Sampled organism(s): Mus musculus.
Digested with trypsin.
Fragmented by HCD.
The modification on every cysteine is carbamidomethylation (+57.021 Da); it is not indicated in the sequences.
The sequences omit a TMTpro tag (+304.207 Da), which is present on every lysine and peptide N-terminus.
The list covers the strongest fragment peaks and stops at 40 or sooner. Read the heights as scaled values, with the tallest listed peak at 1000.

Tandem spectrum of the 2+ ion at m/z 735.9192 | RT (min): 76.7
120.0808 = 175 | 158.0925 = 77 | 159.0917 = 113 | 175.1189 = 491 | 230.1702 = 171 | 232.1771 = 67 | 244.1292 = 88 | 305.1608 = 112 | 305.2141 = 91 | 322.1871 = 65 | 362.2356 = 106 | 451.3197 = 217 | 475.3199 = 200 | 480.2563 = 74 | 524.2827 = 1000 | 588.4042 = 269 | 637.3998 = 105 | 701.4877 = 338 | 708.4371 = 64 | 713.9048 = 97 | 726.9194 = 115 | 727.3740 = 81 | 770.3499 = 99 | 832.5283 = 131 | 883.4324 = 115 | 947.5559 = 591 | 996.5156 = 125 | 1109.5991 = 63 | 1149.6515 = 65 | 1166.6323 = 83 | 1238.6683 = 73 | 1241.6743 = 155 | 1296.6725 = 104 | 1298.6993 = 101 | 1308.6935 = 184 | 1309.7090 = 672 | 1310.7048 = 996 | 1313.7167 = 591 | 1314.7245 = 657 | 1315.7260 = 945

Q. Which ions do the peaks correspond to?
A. 175.12 = y1, 322.19 = y2, 524.28 = y4, 770.35 = y6, 883.43 = y7, 996.52 = y8, 1109.60 = y9, 362.24 = b1, 475.32 = b2, 588.40 = b3, 701.49 = b4, 832.53 = b5, 947.56 = b6, 1149.65 = b8, 158.09 = y1-NH3, 305.16 = y2-NH3, 726.92 = prec-H2O++, 120.08 = imm(F), 305.21 = whole tag

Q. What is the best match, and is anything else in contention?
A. GLLLMDTTFR
Estimated confidence: confident

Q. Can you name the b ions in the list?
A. b1, b2, b3, b4, b5, b6 and b8.

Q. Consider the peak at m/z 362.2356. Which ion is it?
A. Peak at m/z 362.2356, assigned b1: the first residue (G), charge 1+.